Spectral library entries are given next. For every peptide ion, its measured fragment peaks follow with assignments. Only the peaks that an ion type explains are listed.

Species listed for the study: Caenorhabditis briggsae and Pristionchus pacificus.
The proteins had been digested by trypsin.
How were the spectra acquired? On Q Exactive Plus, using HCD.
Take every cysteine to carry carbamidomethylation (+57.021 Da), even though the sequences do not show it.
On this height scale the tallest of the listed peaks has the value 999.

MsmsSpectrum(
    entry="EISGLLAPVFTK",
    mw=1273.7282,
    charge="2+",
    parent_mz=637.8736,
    msms=[
    (102.056,88,"a1"),
    (120.081,224,"F immonium"),
    (129.103,155,"y1-H2O"),
    (147.113,159,"y1"),
    (169.097,97,"int AP"),
    (197.128,184,"int PV"),
    (201.124,173,"int IS"),
    (215.139,999,"a2"),
    (225.123,130,"b2-H2O"),
    (240.134,148,"int ISG-H2O"),
    (243.134,276,"b2"),
    (258.145,149,"int ISG"),
    (312.154,121,"b3-H2O"),
    (369.177,296,"b4-H2O"),
    (387.188,117,"b4"),
    (395.228,104,"y3"),
    (482.265,147,"b5-H2O"),
    (591.351,454,"y5"),
    (662.388,415,"y6"),
    (775.471,551,"y7"),
    (945.572,145,"y9"),
    (1032.606,564,"y10")
]
)
P(correct): 99%

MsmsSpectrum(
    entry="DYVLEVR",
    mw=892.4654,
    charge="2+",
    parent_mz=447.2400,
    msms=[
    (72.082,274,"V immonium"),
    (86.097,138,"L/I immonium"),
    (88.040,33,"a1"),
    (136.076,124,"Y immonium"),
    (175.119,95,"y1"),
    (185.165,37,"int VL-CO"),
    (213.160,26,"int VL"),
    (251.103,999,"a2"),
    (257.161,26,"y2-NH3"),
    (261.087,22,"b2-H2O"),
    (274.187,195,"y2"),
    (279.098,415,"b2"),
    (308.196,18,"y5++"),
    (378.166,54,"b3"),
    (403.230,148,"y3"),
    (516.315,501,"y4"),
    (615.383,515,"y5")
]
)
P(correct): 99%